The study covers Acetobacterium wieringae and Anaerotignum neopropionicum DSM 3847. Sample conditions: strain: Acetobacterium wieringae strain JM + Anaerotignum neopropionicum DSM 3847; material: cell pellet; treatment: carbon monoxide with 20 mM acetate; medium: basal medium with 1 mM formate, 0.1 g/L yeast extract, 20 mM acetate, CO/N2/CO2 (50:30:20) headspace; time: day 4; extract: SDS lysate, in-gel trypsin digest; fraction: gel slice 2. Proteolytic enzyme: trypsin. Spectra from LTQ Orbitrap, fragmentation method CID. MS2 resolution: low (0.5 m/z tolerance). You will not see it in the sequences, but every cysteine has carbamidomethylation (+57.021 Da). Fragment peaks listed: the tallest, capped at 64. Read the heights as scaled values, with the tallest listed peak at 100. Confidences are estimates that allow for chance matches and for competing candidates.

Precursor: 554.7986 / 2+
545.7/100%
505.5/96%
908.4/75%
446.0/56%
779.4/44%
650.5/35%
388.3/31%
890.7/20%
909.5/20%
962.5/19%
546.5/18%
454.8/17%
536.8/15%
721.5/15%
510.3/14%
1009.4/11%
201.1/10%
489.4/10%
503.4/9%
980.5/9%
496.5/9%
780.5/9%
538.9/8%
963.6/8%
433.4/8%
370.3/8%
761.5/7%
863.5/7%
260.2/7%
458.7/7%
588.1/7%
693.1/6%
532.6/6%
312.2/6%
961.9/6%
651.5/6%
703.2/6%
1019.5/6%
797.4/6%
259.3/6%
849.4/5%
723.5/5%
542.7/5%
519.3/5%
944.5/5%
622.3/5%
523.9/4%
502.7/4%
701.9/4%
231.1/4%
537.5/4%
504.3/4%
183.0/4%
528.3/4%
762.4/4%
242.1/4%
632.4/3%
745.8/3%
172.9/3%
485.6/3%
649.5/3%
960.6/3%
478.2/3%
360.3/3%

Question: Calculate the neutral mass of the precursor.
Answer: The value is 1107.583 Da, the product of (m/z − 1.00728) and 2.

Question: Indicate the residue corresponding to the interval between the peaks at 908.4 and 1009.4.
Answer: Gap: 101.0 | Match: threonine (T) | Residue mass: 101.0

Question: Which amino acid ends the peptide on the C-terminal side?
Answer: That is lysine (K).

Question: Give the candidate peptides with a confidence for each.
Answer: VTEEFDKLK
Estimated confidence: high
Next best: none close

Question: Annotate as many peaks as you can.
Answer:
mz,ion
183.0,b2-H2O
201.1,b2
242.1,y2-H2O
260.2,y2
312.2,b3-H2O
370.3,y3-H2O
388.3,y3
446.0,y7-H2O(2+)
454.8,y7(2+)
496.5,y8-H2O(2+)
503.4,y4
504.3,y4+i
505.5,y8(2+)
545.7,parent-H2O(2+)
632.4,y5-H2O
650.5,y5
651.5,y5+i
703.2,b6-H2O
721.5,b6
761.5,y6-H2O
779.4,y6
780.5,y6+i
849.4,b7
908.4,y7
909.5,y7+i
944.5,b8-H2O
962.5,b8
963.6,b8+i
1009.4,y8

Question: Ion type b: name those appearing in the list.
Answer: b2, b6, b7 and b8.

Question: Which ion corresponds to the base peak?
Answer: The peak at m/z 545.7 comes from parent-H2O(2+), that is, the whole peptide after loss of water.

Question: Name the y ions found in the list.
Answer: y2, y3, y4, y5, y6, y7 and y8.